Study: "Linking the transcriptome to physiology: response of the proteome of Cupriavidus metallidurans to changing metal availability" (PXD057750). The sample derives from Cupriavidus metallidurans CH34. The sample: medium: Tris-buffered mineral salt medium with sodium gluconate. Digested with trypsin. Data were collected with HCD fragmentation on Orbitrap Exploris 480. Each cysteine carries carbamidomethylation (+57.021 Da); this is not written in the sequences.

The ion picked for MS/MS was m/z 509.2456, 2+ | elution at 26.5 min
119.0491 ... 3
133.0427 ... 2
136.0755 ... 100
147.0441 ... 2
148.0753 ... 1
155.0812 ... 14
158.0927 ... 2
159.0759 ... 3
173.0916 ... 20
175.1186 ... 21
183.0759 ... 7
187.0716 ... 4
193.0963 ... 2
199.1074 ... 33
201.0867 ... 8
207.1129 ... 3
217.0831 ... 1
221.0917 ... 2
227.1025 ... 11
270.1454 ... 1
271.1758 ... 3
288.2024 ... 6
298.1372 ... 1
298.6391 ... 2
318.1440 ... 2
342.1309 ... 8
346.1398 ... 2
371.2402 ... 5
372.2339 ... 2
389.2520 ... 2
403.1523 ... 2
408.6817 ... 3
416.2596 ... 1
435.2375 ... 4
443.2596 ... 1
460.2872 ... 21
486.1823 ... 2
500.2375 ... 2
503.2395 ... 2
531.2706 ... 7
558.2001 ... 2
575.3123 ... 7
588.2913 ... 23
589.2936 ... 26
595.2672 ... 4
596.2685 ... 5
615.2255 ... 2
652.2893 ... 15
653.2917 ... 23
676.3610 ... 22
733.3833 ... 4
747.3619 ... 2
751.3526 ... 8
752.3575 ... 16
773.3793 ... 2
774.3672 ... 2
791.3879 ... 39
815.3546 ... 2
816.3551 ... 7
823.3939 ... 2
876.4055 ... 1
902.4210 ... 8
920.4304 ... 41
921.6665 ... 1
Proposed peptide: PEDTDATIR
Match confidence: 99%
PTMs: none; Elemental formula: C41H68N12O18; Matched intensity: 48%; Cleavages seen: 8 of 8; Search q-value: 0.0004; Protein: ABC-type transporter, auxilary periplasmic component involved in toluene tolerance (ttg2D, Q1LI99); Position in protein: 129-137
Peak annotations: y1 175.1186, y2 288.2024, y3 389.2520, y4 460.2872, y5 575.3123, y6 676.3610, y7 791.3879, y8 920.4304, b2 227.1025, b3 342.1309, b5 558.2001, y1-NH3 158.0927, y2-NH3 271.1758, y3-H2O 371.2402, y4-NH3 443.2596, y7-H2O 773.3793, y7-NH3 774.3672, y8-H2O 902.4210, a2 199.1074, parent-H2O²⁺ 500.2375, int AT-H2O 155.0812, int DA-CO 159.0759, int AT 173.0916, int DA 187.0716, int DT 217.0831